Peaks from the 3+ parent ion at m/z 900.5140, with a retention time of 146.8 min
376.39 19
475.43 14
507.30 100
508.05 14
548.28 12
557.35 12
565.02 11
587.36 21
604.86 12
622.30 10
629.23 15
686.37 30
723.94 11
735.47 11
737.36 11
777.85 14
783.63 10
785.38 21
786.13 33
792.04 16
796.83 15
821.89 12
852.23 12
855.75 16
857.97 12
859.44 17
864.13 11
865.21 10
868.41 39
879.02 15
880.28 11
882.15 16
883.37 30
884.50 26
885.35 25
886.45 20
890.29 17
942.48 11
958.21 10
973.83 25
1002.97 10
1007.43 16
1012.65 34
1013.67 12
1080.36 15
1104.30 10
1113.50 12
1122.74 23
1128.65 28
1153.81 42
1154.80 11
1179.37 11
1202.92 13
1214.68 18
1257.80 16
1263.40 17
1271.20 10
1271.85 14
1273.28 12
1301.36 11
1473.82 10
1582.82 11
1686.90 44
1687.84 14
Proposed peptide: (tmt)-IITEVVQTLSEEN(deam)AAEIK(tmt)PR 99%
Mods: a TMT 6/10/11-plex tag on the N-terminus, deamidation on N13 and a TMT 6/10/11-plex tag on K18
Mass error: +1.6 ppm
Intensity explained: 37%
Bond coverage: 13 of 19
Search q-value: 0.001
Protein: SWIB/MDM2 and DEK domain protein (PAPYR_3864, A0ABQ8UNX2)
Observed mass: 2698.520 Da
Peak identities: 507.30: y7^2 | 1686.90: b13 | 1012.65: b7 | 686.37: b4 | 1128.65: y8 | 1122.74: y18^2 | 1214.68: b18^2 | 1263.40: b19^2 | 1257.80: y9 | 1007.43: y16^2 | 629.23: y3 or y9^2 | 1113.50: b8 or y18-H2O^2 | 557.35: b3 | 942.48: y6 | 737.36: y11^2 | 1179.37: y19^2 | 565.02: y8^2 | 1473.82: y11 | 958.21: y15^2

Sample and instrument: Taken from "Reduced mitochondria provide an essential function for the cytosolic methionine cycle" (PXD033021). The specimen is from Paratrimastix pyriformis. Proteins were digested with trypsin. Instrument: Orbitrap Fusion; fragmentation: CID. Fragment m/z values are accurate only to about 0.5.